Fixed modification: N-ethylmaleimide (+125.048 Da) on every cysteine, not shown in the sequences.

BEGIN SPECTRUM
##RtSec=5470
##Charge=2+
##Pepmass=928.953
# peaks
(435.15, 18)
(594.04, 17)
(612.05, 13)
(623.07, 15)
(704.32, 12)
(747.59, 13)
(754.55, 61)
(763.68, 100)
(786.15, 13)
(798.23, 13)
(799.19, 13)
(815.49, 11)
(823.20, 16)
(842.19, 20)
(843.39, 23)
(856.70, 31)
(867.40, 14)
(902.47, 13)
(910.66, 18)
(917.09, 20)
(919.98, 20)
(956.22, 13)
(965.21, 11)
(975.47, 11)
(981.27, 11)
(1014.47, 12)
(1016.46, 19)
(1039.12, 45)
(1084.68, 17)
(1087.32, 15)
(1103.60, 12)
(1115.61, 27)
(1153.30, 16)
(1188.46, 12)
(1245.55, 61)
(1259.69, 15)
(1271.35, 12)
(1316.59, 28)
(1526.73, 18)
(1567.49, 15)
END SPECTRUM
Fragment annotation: 435.15 = y3 +YPR, 1016.46 = y8, 1188.46 = y10 +TA, 1245.55 = y11 +G, 1316.59 = y12 +A, 1526.73 = y14 +PI, 763.68 = y14²⁺, 856.70 = y15²⁺ +W, 1103.60 = b11, 919.98 = parent-H2O²⁺
Rank 1: GSWPIAGTAVYMTSYPR (high)
Modifications: none | Chemical formula: C85H125N21O24S | Calculated mass: 1855.8927 Da | Explained intensity: 38% | Bonds covered: 8 of 16 | Stretches of unproven order: G1-S2, P4-I5, T8-A9, V10-Y11, M12-S14, Y15-R17

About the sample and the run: Protein cleavage by trypsin. The instrument in this experiment was Orbitrap Fusion Lumos; ions were fragmented by CID. Fragment m/z values are accurate only to about 0.5.